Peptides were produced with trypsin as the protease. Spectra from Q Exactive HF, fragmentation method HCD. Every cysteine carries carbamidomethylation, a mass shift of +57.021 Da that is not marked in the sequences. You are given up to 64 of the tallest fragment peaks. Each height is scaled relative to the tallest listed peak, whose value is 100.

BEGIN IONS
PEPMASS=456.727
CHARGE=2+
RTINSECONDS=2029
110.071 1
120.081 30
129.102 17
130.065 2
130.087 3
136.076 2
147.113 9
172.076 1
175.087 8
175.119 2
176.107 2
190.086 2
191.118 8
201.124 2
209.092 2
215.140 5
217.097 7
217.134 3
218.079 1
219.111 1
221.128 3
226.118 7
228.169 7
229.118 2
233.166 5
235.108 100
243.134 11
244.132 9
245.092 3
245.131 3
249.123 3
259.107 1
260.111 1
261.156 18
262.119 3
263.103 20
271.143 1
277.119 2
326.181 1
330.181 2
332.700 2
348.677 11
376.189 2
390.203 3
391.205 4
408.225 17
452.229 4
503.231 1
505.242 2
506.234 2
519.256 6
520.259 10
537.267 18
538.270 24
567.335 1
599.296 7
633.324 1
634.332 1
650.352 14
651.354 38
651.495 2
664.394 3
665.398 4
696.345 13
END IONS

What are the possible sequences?
DFIEFNK 0.99

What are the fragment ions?
120.081 -> imm(F); 129.102 -> y1-H2O+; 130.087 -> y1-NH3+; 147.113 -> y1+; 215.140 -> int IE-CO; 235.108 -> a2+; 243.134 -> int IE; 244.132 -> y2-NH3+; 245.092 -> b2-H2O+; 249.123 -> int EF-CO; 259.107 -> int EF-H2O; 261.156 -> y2+; 262.119 -> int FN; 263.103 -> b2+; 277.119 -> int EF; 376.189 -> b3+; 390.203 -> int FIE; 408.225 -> y3+; 519.256 -> y4-H2O+; 537.267 -> y4+; 633.324 -> y5-NH3+; 650.352 -> y5+

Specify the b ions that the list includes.
b2 and b3.

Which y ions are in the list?
y1, y2, y3, y4 and y5.

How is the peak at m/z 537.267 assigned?
Ion: y4+. m/z: 537.267. Corresponds to the last 4 residues (EFNK), charge 1+.